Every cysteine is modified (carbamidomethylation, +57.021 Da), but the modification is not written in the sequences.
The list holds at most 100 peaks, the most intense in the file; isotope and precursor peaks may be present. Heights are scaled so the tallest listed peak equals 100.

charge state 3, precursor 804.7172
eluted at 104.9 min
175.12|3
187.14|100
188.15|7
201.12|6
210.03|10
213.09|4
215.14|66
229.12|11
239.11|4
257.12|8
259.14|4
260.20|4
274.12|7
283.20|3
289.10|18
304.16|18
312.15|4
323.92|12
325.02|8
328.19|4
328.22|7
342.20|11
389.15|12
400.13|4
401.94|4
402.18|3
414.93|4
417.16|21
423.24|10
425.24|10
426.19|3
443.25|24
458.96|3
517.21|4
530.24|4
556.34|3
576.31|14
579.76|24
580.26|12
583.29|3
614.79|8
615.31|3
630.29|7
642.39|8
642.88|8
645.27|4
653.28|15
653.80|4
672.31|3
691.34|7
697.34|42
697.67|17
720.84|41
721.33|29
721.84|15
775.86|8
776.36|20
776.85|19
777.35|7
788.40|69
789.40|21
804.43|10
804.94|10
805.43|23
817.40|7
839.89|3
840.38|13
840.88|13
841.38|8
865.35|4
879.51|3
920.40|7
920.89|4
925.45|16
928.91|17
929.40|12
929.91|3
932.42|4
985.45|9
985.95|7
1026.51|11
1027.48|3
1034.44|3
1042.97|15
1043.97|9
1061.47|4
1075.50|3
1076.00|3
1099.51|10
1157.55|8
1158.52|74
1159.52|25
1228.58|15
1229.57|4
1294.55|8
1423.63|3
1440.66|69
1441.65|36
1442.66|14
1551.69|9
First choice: TLLDLCQQPDAMTHPDGMQIK
Estimated confidence: firm
Close rivals: none close
Elemental formula: C101H166N28O34S3
Precursor mass error: +0.6 ppm
Share of listed intensity explained: 63%
Protein: cAMP-activated global transcriptional regulator Vfr (vfr, P55222)
Residues: 151-171
Protein's organism: Pseudomonas aeruginosa
Fragment assignments:
y2: 260.20
y5: 576.31
y6: 691.34
y7: 788.40
y8: 925.45
y9: 1026.51
y10: 1157.55
y11: 1228.58
y11++: 614.79
y12++: 672.31
y13: 1440.66
y13++: 720.84
y16++: 928.91
y17++: 985.45
y18++: 1042.97
y19++: 1099.51
b2: 215.14
b3: 328.22
b4: 443.25
b5: 556.34
y13-NH3: 1423.63
y14-NH3: 1551.69
y14-H2O++: 775.86
y14-NH3++: 776.36
y15-H2O++: 839.89
y15-NH3++: 840.38
y16-NH3++: 920.40
y18-NH3++: 1034.44
b4-H2O: 425.24
a2: 187.14
int LD-CO: 201.12
int PD: 213.09
int LD: 229.12
int TH: 239.11
int QQ: 257.12
int LC: 274.12
int CQ: 289.10
int LLD: 342.20
int DLC: 389.15
int LCQ: 402.18
int CQQ: 417.16
int DLCQ: 517.21
int LCQQ: 530.24
a2 iso1: 188.15
y13++ iso1: 721.33
y13++ iso2: 721.84
y14-NH3++ iso1: 776.85
y14-NH3++ iso2: 777.35
y7 iso1: 789.40
y15-NH3++ iso1: 840.88
y15-NH3++ iso2: 841.38
y16-NH3++ iso1: 920.89
y17++ iso1: 985.95
y11 iso1: 1229.57

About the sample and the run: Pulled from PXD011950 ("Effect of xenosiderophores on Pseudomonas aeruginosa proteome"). The sample was obtained from Pseudomonas aeruginosa PAO1. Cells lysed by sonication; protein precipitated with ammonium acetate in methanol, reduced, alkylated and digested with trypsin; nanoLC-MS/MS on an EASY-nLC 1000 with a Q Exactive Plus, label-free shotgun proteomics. The sample: strain: PAO1; material: cell lysate; medium: iron-starvation medium. Enzymatic digestion was performed using trypsin.